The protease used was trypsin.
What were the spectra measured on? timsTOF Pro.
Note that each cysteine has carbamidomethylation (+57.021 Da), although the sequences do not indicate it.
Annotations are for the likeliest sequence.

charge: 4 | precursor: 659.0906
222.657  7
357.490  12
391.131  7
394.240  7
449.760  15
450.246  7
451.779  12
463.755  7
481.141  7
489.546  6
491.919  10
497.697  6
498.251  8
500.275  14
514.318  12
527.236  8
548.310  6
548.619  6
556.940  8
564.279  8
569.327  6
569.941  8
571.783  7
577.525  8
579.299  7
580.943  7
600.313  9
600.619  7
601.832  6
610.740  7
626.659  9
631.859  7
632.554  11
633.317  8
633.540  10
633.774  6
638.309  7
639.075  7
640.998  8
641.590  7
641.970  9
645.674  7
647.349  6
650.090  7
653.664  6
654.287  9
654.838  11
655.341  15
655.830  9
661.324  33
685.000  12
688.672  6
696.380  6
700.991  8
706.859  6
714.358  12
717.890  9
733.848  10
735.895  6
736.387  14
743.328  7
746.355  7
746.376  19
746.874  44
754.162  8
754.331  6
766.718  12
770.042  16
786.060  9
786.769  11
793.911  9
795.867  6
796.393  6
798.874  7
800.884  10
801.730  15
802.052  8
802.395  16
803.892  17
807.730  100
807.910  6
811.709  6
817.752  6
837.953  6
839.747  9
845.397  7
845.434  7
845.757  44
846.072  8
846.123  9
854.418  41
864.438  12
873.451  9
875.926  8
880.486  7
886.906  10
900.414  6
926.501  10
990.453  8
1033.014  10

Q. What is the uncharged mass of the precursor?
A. First m/z − 1.00728, then × 4: 2632.333 Da.

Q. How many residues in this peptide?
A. 24 amino acid residues.

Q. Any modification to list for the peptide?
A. Yes. The peptide carries the following: oxidation on M13.

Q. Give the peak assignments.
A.
- y5, 548.310
- y7, 736.387
- y8, 873.451
- y12(2+), 661.324
- y14(2+), 746.376
- y15(2+), 803.892
- y16(2+), 854.418
- y16(3+), 569.941
- y18(3+), 626.659
- y19(3+), 688.672
- y22(3+), 807.730
- y23(3+), 845.434
- b8, 926.501
- b8(2+), 463.755
- b11(2+), 600.313
- b17(3+), 633.317
- y11-17(2+), 579.299
- y16-18(2+), 845.397
- b7-17, 796.393
- precursor-17(4+), 654.838

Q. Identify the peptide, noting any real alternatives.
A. VLNDKWGITDGLM[Oxidation]TTVHSTTATQK, 90%